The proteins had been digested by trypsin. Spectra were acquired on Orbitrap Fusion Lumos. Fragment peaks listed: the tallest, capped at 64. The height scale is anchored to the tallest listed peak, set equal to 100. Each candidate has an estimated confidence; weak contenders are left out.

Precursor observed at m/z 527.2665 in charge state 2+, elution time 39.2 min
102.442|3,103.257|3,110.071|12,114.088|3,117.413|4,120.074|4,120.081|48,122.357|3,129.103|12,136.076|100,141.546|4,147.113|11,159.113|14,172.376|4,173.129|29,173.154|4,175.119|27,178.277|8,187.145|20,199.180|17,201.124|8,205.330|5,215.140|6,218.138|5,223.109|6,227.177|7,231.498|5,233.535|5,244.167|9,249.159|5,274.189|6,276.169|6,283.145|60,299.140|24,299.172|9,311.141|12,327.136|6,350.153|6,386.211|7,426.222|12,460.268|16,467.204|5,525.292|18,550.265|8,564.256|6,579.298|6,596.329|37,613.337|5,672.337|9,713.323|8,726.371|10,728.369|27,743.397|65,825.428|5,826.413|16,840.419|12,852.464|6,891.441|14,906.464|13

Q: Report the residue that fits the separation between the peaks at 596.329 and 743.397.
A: The distance between the peaks is 147.068, which fits the residue mass of phenylalanine (F), 147.068.

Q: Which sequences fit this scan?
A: {"FYFAVNHR": "99%"}

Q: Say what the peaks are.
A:
110.071,H immonium
120.081,F immonium
136.076,Y immonium
175.119,y1
283.145,a2
311.141,b2
426.222,y3
525.292,y4
579.298,y5-NH3
596.329,y5
726.371,y6-NH3
743.397,y6
906.464,y7

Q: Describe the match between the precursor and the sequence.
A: -0.7 ppm, based on a calculated m/z of 527.2669.

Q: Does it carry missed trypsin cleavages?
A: It has none.

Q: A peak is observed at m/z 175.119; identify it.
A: The signal at m/z 175.119 corresponds to y1, namely the last residue (R), charge 1+.